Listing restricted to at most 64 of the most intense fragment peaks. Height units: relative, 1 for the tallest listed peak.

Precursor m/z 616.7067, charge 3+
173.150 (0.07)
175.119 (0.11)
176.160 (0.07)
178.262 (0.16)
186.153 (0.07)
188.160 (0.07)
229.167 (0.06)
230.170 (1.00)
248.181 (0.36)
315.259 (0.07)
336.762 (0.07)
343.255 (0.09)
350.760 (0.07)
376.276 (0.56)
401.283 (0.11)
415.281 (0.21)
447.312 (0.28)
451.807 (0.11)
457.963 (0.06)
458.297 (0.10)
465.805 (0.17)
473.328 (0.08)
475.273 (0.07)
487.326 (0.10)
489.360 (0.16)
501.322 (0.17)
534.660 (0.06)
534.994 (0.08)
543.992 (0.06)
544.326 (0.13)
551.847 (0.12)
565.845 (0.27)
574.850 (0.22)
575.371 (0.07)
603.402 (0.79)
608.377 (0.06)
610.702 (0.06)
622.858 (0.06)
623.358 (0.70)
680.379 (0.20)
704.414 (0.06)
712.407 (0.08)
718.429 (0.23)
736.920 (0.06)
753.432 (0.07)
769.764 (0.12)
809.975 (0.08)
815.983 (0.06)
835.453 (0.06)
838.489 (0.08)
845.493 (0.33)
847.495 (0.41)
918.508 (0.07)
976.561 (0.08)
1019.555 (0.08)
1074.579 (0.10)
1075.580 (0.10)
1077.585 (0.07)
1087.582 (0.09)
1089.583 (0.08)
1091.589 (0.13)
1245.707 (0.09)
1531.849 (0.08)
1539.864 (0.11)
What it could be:
1. (tmt)-LK(tmt)ETAEN(deam)NLK(tmt) | secure, 99%
Elemental formula: C73[13C]12H145N16[15N]3O25 | Calculated mass: 1847.0973 Da | Mass error: +0.5 ppm | Intensity explained: 51% | Bonds covered: 9 of 9 | Neutral mass: 1847.098 Da | Residues the ladder does not order: none
Peak assignments: intact tag at 230.170, a1 at 315.259, b1 at 343.255, b2²⁺ at 350.760, y1 at 376.276, b3²⁺ at 415.281, b4²⁺ at 465.805, y2 at 489.360, b5²⁺ at 501.322, b6²⁺ at 565.845, y3 at 603.402, p-H2O³⁺ at 610.702, b7²⁺ at 623.358, b8²⁺ at 680.379, y4 at 718.429, b9²⁺ at 736.920, y9²⁺ at 753.432, y6 at 918.508, y7 at 1019.555, b7 at 1245.707

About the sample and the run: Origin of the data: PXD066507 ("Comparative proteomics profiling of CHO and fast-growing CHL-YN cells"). The sample was sourced from Cricetulus griseus. Recorded for this sample: tmt channels: CHO-K1-IgG cells, CHL-YN-IgG cells, lung tissue (triplicates); fraction: 12. The enzyme used for digestion was trypsin. Fragment spectra were generated by HCD and measured on Orbitrap Fusion Lumos.